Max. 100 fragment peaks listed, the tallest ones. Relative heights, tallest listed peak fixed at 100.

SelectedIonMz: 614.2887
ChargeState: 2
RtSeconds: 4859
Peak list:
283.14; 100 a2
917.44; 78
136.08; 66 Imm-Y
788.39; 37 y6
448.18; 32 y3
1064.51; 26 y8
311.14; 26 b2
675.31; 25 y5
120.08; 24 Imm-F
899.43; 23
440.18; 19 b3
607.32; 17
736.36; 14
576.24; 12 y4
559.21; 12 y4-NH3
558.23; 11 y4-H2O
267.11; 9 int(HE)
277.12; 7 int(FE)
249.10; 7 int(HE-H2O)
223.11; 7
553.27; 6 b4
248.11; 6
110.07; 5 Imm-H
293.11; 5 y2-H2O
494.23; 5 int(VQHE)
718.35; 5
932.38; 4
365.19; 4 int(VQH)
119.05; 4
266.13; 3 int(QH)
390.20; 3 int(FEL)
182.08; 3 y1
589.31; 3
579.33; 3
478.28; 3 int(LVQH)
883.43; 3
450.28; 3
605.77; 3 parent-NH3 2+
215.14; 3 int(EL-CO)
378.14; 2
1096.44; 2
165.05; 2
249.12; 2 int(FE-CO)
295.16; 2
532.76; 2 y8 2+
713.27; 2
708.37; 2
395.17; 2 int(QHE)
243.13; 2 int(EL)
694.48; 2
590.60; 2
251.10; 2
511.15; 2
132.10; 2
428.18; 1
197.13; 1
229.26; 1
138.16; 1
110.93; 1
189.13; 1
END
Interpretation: YFELVQHEY
Confidence: confident
Alternative assignments: none
PTMs: none | Formula: C59H78N12O17 | Calculated monoisotopic mass: 1226.5608 Da | Error: +1.7 ppm | Matched intensity: 70% | Bonds covered: 7 of 8 | Source protein: Tumor necrosis factor alpha-induced protein 3 (TNFAIP3, P21580) | Neutral mass: 1226.563 Da

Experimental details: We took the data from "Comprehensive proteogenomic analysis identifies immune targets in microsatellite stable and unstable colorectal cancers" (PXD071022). Derived from Homo sapiens. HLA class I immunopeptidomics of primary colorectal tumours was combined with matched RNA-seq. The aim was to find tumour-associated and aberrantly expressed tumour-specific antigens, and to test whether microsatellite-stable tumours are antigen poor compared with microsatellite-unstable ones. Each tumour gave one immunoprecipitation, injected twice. Sample details: material: primary tumor tissue (colon); clinical group: mucinous adenocarcinoma; extract: HLA class I peptides (W6/32 immunoprecipitation). Sample preparation did not include digestion with a protease. For these measurements the instrument was Orbitrap Ascend.